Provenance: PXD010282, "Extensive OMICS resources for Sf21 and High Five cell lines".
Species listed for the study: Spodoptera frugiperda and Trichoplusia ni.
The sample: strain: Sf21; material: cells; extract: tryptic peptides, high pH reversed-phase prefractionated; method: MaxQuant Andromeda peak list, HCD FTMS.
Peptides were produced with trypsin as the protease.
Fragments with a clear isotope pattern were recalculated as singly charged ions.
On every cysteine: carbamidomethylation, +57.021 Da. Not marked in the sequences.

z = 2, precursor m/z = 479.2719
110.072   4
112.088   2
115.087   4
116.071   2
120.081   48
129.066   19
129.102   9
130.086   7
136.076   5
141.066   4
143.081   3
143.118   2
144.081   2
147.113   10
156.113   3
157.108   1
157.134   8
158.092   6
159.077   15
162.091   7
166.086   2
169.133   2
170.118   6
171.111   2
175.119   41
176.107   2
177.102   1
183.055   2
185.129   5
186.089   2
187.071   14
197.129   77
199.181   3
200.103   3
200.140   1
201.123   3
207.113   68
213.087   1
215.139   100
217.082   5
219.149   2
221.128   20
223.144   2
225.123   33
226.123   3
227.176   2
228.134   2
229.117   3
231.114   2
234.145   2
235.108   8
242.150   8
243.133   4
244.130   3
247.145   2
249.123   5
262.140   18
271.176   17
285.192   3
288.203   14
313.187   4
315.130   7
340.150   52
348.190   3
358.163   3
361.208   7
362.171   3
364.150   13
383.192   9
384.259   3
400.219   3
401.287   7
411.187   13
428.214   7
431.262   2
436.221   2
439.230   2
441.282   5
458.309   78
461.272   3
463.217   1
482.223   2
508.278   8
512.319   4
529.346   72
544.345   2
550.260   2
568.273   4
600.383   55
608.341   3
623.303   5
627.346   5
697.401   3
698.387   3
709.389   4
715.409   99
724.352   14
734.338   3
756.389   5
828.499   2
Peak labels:
| m/z | ion |
|---|---|
| 175.119 | y1 +R |
| 288.203 | y2 +I |
| 401.287 | y3 +L |
| 458.309 | y4 +G |
| 529.346 | y5 +A |
| 600.383 | y6 +A |
| 715.409 | y7 +D |
| 828.499 | y8 +I |
| 243.133 | b2 +EI |
| 358.163 | b3 +D |
| 157.108 | y1-H2O |
| 158.092 | y1-NH3 |
| 271.176 | y2-NH3 |
| 384.259 | y3-NH3 |
| 441.282 | y4-NH3 |
| 512.319 | y5-NH3 |
| 697.401 | y7-H2O |
| 698.387 | y7-NH3 |
| 225.123 | b2-H2O |
| 340.150 | b3-H2O |
| 411.187 | b4-H2O |
| 482.223 | b5-H2O |
| 215.139 | a2 |
| 115.087 | int. AA-CO |
| 129.066 | int. AG |
| 143.081 | int. AA |
| 143.118 | int. GL-CO |
| 159.077 | int. DA-CO |
| 171.111 | int. GL |
| 187.071 | int. DA |
| 199.181 | int. LI-CO |
| 200.103 | int. AAG |
| 201.123 | int. ID-CO |
| 227.176 | int. LI |
| 229.117 | int. ID |
| 242.150 | int. AGL |
| 313.187 | int. AAGL |
| 315.130 | int. DAAG |
| 112.088 | imm R-NH3 |
Top hit: EIDAAGLIR (confident, 99%)
Modifications: none
Molecular formula: C41H72N12O14
Mass error: +0.2 ppm
Intensity explained: 60%
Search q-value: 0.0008
Order not shown by the fragments: none